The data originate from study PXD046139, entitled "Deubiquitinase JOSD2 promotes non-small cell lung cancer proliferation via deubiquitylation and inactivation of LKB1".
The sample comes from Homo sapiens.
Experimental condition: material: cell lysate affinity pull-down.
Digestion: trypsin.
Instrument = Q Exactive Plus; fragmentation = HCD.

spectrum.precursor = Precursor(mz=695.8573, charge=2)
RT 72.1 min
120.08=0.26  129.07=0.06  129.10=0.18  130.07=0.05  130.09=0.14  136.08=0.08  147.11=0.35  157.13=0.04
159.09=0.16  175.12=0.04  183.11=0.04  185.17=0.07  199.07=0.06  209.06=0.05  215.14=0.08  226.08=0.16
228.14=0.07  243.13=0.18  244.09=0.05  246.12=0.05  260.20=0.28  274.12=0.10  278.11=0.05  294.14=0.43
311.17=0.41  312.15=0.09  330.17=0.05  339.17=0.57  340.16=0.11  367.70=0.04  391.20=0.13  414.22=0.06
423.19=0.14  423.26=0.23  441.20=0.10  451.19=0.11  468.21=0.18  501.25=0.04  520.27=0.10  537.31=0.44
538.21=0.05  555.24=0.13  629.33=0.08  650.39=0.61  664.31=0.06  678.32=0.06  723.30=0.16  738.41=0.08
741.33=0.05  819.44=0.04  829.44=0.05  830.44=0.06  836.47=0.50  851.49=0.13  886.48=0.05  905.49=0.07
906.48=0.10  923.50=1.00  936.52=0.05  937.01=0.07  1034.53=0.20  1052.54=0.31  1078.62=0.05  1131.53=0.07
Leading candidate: [-18.0106]-ENLESWLNYLK
Assignment confidence: medium
Neutral mass: 1389.700 Da
Fragment assignments: 129.10 -> y_1-H2O, 130.09 -> y_1-NH3, 136.08 -> imm Y, 147.11 -> y_1, 159.09 -> imm W, 209.06 -> b_2-NH3, 215.14 -> LE-CO internal, 226.08 -> b_2, 228.14 -> NL internal, 243.13 -> LE internal, 246.12 -> SW-CO internal, 260.20 -> y_2, 274.12 -> SW internal, 278.11 -> NY internal, 311.17 -> a_3, 312.15 -> LES-H2O internal, 330.17 -> LES internal, 339.17 -> b_3, 391.20 -> LNY internal, 414.22 -> WLN internal, 423.26 -> y_3, 451.19 -> b_4-NH3, 468.21 -> b_4, 501.25 -> SWLN internal, 520.27 -> y_4-NH3, 537.31 -> y_4, 538.21 -> b_5-NH3, 555.24 -> b_5, 650.39 -> y_5, 723.30 -> b_6-H2O, 741.33 -> b_6, 819.44 -> y_6-NH3, 836.47 -> y_6, 905.49 -> y_7-H2O, 906.48 -> y_7-NH3, 923.50 -> y_7, 1034.53 -> y_8-H2O, 1052.54 -> y_8